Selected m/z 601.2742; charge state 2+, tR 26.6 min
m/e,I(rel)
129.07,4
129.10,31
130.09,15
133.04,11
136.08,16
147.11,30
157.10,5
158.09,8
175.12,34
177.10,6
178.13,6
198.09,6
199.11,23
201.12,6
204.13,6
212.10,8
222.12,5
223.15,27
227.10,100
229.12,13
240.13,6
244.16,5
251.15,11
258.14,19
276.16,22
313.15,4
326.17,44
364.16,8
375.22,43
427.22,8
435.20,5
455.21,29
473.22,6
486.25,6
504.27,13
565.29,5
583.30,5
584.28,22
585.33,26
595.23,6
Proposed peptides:
- HIENIC(+57.02)AC(+57.02)GK	secure, 99%
Monoisotopic mass: 1200.5380 Da; Error: -3.4 ppm; Bonds covered: 6 of 9; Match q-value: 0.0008; Protein: Zinc finger and BTB domain-containing protein 1 (ZBTB1, Q9Y2K1); Location: 443-452; Protein's organism: Homo sapiens
Peak identities: y1 = 147.11, y2 = 204.13, y3 = 364.16, y4 = 435.20, y5 = 595.23, b2 = 251.15, y1-H2O = 129.10, y1-NH3 = 130.09, a2 = 223.15, imm(C(cam)) = 133.04

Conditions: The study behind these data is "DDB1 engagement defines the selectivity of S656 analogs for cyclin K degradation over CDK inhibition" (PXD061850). The sample is from Homo sapiens. Recorded for this sample: strain: OCI-AML5; material: cells. The peptides come from proteins digested with trypsin. The instrument was Q Exactive HF, and the fragmentation method was HCD.